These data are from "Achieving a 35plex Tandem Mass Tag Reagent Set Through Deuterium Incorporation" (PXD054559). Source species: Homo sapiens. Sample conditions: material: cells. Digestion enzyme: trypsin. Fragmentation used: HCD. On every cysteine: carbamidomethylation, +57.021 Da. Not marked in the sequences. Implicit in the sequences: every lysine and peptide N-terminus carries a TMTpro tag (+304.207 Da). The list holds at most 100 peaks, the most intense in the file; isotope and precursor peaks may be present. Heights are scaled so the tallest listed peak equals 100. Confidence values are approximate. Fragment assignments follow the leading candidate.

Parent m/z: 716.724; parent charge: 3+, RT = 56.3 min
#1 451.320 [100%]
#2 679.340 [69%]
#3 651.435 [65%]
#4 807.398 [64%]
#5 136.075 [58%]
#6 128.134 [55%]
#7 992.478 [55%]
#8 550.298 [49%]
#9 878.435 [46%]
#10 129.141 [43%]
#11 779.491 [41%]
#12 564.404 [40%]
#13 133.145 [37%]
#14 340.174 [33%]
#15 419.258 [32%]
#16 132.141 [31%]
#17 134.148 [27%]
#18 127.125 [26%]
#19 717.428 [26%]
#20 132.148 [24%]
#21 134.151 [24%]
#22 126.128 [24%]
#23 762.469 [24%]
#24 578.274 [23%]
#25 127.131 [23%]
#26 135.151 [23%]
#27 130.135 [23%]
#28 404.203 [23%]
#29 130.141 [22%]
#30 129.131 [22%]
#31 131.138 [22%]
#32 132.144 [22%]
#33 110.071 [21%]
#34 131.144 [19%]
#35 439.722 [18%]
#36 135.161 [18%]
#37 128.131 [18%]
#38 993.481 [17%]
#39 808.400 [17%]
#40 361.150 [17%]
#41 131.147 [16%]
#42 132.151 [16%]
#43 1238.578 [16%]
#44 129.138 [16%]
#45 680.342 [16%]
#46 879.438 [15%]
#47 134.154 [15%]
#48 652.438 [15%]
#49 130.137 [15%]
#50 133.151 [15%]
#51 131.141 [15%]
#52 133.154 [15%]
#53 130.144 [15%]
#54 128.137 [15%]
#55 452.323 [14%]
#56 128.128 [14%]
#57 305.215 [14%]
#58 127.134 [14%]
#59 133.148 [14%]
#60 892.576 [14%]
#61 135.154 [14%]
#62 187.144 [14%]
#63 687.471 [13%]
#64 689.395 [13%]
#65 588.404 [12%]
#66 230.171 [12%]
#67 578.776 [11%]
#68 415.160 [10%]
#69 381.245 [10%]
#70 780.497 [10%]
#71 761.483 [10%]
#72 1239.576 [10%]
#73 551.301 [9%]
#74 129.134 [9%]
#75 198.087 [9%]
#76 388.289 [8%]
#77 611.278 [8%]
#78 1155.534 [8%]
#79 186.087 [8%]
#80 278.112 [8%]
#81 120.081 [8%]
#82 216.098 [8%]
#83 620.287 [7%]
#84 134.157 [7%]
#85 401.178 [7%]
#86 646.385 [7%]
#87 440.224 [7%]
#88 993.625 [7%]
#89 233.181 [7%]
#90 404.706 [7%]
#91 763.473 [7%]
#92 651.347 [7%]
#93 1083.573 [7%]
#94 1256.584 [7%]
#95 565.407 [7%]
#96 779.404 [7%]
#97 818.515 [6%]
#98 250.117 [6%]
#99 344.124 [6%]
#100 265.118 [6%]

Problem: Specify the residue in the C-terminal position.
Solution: Residue: lysine (K).

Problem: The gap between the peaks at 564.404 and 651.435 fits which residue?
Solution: Gap of 87.031 observed, consistent with residue mass 87.032 for serine (S).

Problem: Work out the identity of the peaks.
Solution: 451.320 -> y1 +K, 564.404 -> y2 +L, 651.435 -> y3 +S, 779.491 -> y4 +Q, 892.576 -> y5 +I, 993.625 -> y6 +T, 419.258 -> b1 +N, 550.298 -> b2 +M, 679.340 -> b3 +E, 807.398 -> b4 +Q, 878.435 -> b5 +A, 992.478 -> b6 +N, 1155.534 -> b7 +Y, 1256.584 -> b8 +T, 761.483 -> y4-H2O, 762.469 -> y4-NH3, 381.245 -> y4-H2O(2+), 1238.578 -> b8-H2O, 651.347 -> a3, 779.404 -> a4, 186.087 -> internal-AN, 198.087 -> internal-QS-H2O, 216.098 -> internal-QS, 250.117 -> internal-NY-CO, 265.118 -> internal-YT, 278.112 -> internal-NY, 136.075 -> Imm-Y, 305.215 -> tag ion, 126.128 -> reporter, 127.125 -> reporter, 127.131 -> reporter, 127.134 -> reporter, 128.128 -> reporter, 128.131 -> reporter, 128.134 -> reporter, 128.137 -> reporter, 129.131 -> reporter, 129.134 -> reporter, 129.138 -> reporter, 129.141 -> reporter, 130.135 -> reporter, 130.137 -> reporter, 130.141 -> reporter, 130.144 -> reporter, 131.138 -> reporter, 131.141 -> reporter, 131.144 -> reporter, 131.147 -> reporter, 132.141 -> reporter, 132.144 -> reporter, 132.148 -> reporter, 132.151 -> reporter, 133.145 -> reporter, 133.148 -> reporter, 133.151 -> reporter, 133.154 -> reporter, 134.148 -> reporter, 134.151 -> reporter, 134.154 -> reporter, 134.157 -> reporter, 135.151 -> reporter, 135.154 -> reporter, 135.161 -> reporter, 452.323 -> y1 isotope, 551.301 -> b2 isotope, 565.407 -> y2 isotope, 652.438 -> y3 isotope, 680.342 -> b3 isotope, 763.473 -> y4-NH3 isotope, 780.497 -> y4 isotope, 808.400 -> b4 isotope, 879.438 -> b5 isotope, 993.481 -> b6 isotope, 1239.576 -> b8-H2O isotope

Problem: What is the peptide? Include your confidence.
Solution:
#1 NMEQANYTIQSLK, probability 0.99

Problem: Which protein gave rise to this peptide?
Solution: Charged multivesicular body protein 5 (CHMP5, Q9NZZ3), residues 88 to 100.